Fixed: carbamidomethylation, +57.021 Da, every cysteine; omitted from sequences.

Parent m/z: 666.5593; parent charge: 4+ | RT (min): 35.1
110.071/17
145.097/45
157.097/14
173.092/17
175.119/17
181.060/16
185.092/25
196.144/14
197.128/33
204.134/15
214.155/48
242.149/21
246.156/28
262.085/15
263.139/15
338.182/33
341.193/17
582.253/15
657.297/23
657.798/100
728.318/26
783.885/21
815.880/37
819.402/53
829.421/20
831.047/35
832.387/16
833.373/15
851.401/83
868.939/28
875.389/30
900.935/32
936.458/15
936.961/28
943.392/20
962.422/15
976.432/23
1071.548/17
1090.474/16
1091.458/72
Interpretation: TAPSSSCTAVASAASRPDSTHM[+15.9949]VEAR - fairly high
Formula: C105H175N35O42S2
Monoisotopic mass: 2662.2075 Da
Error: +0.2 ppm
Backbone bonds with an ion: 7 of 25
Protein match: Death-inducer obliterator 1 (DIDO1, Q9BTC0)
Location: 970-995
Taxon: Homo sapiens
Measured neutral mass: 2662.208 Da
Order taken from the database: T1-A2, P3-T8, S12-E24
Assigned peaks:
- imm H, 110.071
- a2, 145.097
- b2, 173.092
- y1, 175.119
- a3, 242.149
- y2, 246.156
- internal SRP, 341.193
- y15-CH4SO++, 783.885
- y15++, 815.880
- y16-CH4SO++, 819.402
- y24+++, 831.047
- y16++, 851.401
- y17-CH4SO++, 868.939
- y17++, 900.935
- y18++, 936.458
- y18++ M+1, 936.961
- b10, 962.422

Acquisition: This one is from Homo sapiens. The digestion used trypsin. MS2 fragmentation method: HCD.